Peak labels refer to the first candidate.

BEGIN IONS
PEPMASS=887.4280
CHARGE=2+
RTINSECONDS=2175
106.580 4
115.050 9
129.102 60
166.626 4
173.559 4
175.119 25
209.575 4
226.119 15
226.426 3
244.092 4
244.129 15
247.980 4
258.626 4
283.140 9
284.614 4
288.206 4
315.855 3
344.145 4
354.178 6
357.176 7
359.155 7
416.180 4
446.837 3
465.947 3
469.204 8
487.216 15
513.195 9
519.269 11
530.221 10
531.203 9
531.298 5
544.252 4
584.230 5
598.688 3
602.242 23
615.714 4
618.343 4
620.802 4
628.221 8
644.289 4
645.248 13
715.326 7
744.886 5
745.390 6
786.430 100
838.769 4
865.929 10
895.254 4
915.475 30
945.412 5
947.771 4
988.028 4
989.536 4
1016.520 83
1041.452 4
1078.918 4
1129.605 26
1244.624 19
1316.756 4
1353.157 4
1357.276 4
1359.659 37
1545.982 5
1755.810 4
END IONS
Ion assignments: 175.119 -> y1 | 288.206 -> y2 | 519.269 -> y4 | 618.343 -> y5 | 786.430 -> y7 | 915.475 -> y8 | 1016.520 -> y9 | 1129.605 -> y10 | 1244.624 -> y11 | 1359.659 -> y12 | 115.050 -> b1 | 530.221 -> b5 | 645.248 -> b6 | 513.195 -> b5-NH3 | 628.221 -> b6-NH3 | 244.129 -> internal DK | 344.145 -> internal DDI | 359.155 -> internal DKD | 416.180 -> internal GDKD
Candidates:
- [Carbamyl]-AGDKDDITEPAVC[Carbamidomethyl]ALR - 0.90
- AGDK[Carbamyl]DDITEPAVC[Carbamidomethyl]ALR - 0.10
The doubt is over which residue is modified.
PTMs: carbamylation on the N-terminus and carbamidomethylation on C13 | Theoretical neutral mass: 1772.8363 Da | Mass error: +2.9 ppm | Explained intensity: 58% | Cleavages seen: 11 of 15 | Protein: Junction plakoglobin (JUP, P14923) | Observed mass: 1772.841 Da

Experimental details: Species of origin: Homo sapiens. Sample details: clinical group: histologically normal; time: adult; material: esophagus; extract: basic reversed-phase peptide fractionation; method: basic reversed-phase fractionation, LTQ Orbitrap Velos; fraction: 21. Enzymatic digestion was performed using trypsin. The technique used to fragment the peptides was HCD.